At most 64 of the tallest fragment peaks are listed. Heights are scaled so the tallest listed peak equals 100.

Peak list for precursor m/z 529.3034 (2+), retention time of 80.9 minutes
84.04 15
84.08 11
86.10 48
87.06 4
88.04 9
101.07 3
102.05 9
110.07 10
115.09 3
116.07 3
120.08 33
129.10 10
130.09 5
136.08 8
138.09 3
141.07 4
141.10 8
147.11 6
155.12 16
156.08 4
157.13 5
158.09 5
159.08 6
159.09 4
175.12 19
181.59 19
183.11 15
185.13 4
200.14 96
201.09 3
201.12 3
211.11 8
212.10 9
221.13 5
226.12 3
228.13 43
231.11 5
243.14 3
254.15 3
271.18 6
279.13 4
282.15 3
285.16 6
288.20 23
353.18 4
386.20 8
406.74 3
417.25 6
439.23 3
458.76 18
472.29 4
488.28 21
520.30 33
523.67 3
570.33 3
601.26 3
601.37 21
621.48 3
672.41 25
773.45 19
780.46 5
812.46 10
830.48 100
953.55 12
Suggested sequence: NLGTALAELR (confidence 99%)
Modified residues: none; Chemical formula: C45H80N14O15; Monoisotopic mass: 1056.5928 Da; Intensity explained: 69%; Bond coverage: 9 of 9; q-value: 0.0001; Protein: Talin-1 (TLN1, Q9Y490); Species: Homo sapiens
Fragment annotation: {"y1": 175.12, "y2": 288.20, "y3": 417.25, "y4": 488.28, "y5": 601.37, "y6": 672.41, "y7": 773.45, "y8": 830.48, "y9(2+)": 472.29, "b2": 228.13, "b3": 285.16, "b4": 386.20, "b6": 570.33, "y1-NH3": 158.09, "y2-NH3": 271.18, "y8-H2O": 812.46, "y8-H2O(2+)": 406.74, "b2-NH3": 211.11, "b5-H2O": 439.23, "a1": 87.06, "a2": 200.14, "parent-H2O(2+)": 520.30, "internal GT-H2O": 141.07, "internal AL-CO": 157.13, "internal GT": 159.08, "internal AL": 185.13, "internal AE": 201.09, "internal EL": 243.14, "Imm-E-H2O": 84.04, "Imm-L/I": 86.10, "Imm-E": 102.05}

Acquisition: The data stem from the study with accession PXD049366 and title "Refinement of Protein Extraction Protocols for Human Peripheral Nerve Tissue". Sample source (organism): Homo sapiens. The sample: material: sural nerve tissue, fresh frozen; extract: RIPA buffer then 8 M urea, Bullet Blender; dose: 10000 µg tissue. Peptides were produced with trypsin as the protease. Fragmentation: HCD; instrument: Orbitrap Eclipse.